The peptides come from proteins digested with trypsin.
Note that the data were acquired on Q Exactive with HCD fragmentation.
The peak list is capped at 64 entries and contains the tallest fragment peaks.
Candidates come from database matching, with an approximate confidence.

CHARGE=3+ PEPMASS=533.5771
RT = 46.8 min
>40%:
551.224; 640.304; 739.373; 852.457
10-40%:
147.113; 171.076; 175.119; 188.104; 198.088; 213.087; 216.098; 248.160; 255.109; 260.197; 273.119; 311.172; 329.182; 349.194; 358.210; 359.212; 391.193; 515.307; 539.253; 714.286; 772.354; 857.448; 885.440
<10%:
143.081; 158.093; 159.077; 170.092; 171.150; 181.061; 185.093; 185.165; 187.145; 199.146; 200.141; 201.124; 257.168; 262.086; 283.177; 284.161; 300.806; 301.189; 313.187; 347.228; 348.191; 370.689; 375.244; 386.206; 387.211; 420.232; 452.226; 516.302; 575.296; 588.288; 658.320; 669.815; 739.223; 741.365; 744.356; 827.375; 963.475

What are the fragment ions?
* 175.119 = y1+
* 391.193 = y3+
* 551.224 = y4+
* 714.286 = y5+
* 827.375 = y6+
* 658.320 = b6+
* 772.354 = b7+
* 885.440 = b8+
* 158.093 = y1-NH3+
* 273.119 = y2-NH3+
* 640.304 = b6-H2O+
* 201.124 = a2+
* 857.448 = a8+
* 386.206 = TGNL internal

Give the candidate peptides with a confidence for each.
IDRDTGNLYC(+57.02)TDR
ID confidence: 0.99
Another precursor seems to contribute: NTIVTSYNR, charge 2, m/z 534.28; its peaks: b2+ 216.098, b3+ 329.182, y3+ 452.226, y4+ 539.253, y6+ 739.373, y7+ 852.457